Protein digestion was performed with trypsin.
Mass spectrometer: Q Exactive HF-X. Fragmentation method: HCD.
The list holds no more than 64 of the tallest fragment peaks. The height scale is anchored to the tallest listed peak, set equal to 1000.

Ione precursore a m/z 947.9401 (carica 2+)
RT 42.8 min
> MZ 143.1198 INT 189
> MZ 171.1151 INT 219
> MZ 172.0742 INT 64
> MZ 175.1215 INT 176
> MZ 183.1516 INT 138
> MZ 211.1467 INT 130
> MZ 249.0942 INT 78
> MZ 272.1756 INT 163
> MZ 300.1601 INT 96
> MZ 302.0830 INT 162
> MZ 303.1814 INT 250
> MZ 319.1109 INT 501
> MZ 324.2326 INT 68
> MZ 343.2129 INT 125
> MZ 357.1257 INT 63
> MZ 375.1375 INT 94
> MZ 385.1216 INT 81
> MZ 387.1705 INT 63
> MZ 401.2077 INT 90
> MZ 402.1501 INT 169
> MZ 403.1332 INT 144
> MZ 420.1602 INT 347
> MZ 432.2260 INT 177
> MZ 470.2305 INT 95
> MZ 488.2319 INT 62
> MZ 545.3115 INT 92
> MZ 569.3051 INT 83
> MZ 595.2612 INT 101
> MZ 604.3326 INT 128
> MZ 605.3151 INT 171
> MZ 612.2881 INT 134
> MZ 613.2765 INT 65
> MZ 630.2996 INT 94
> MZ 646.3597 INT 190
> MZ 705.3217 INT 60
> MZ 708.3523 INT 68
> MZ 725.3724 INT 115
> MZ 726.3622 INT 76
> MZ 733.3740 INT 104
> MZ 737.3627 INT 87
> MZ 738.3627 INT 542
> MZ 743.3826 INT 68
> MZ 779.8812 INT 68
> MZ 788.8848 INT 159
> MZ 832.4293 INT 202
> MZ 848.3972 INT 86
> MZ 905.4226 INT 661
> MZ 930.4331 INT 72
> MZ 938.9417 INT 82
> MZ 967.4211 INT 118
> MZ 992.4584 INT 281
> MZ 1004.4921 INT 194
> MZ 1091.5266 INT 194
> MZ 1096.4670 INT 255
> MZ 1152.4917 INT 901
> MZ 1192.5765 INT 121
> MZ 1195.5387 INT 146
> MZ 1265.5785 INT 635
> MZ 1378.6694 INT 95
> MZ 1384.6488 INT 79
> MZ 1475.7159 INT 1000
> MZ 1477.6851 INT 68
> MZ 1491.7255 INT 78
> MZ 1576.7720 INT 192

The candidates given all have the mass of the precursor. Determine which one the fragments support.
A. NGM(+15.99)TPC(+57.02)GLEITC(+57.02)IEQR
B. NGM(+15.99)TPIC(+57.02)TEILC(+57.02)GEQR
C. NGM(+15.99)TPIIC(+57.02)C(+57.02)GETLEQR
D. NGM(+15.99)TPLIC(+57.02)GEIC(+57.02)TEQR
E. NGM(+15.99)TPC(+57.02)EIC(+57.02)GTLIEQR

Option C. The matched b and y ions number 13 for A, 14 for B, 19 for C, 16 for D and 12 for E.

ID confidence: 99%
Peaks accounted for: 1475.7159: y(12) | 1152.4917: y(9) | 1265.5785: y(10) | 738.3627: y(12)^2 | 319.1109: b(3) | 420.1602: b(4) | 992.4584: y(8) | 303.1814: y(2) | 832.4293: y(7) | 1576.7720: y(13) | 646.3597: y(5) | 432.2260: y(3) | 175.1215: y(1) | 402.1501: b(4)-H2O | 302.0830: b(3)-NH3 | 788.8848: y(13)^2 | 403.1332: b(4)-NH3 | 183.1516: int. PI-CO | 612.2881: b(6)-H2O | 211.1467: int. PI | 725.3724: b(7)-H2O | 1378.6694: y(11) | 630.2996: b(6) | 545.3115: y(4) | 401.2077: int. GETL | 938.9417: parent-H2O^2 | 249.0942: int. M(+15.99)T | 726.3622: b(7)-NH3 | 743.3826: b(7) | 779.8812: y(13)-H2O^2 | 324.2326: int. PII | 613.2765: b(6)-NH3 | 172.0742: b(2)
Apparently also in the isolation window: SLDEGQAVEFDTEEGNR (2+), giving 705.3217: y(6) | 967.4211: y(8) | 1096.4670: y(9) | 1195.5387: y(10)